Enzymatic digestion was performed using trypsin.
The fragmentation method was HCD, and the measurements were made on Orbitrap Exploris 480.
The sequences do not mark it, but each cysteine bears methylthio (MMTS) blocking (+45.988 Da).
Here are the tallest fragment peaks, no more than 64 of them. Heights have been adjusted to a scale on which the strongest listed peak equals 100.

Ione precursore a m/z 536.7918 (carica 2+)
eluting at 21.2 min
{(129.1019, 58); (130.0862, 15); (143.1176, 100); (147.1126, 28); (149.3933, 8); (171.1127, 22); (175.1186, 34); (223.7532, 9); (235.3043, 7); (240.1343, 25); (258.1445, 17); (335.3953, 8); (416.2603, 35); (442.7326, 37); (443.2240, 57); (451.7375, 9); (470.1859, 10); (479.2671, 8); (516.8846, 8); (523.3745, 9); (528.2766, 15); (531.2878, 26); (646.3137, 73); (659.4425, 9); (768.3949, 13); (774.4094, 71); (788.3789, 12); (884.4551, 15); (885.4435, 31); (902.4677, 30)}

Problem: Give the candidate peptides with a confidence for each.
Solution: GIQKDDIQR
Chance of being right: 99%

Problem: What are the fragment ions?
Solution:
143.12  a2
646.31  y5
774.41  y6
443.22  y7-NH3++
442.73  y7-H2O++
416.26  y3
175.12  y1
885.44  y7-NH3
902.47  y7
531.29  y4
171.11  b2
528.28  prec-NH3++
884.46  y7-H2O
451.74  y7++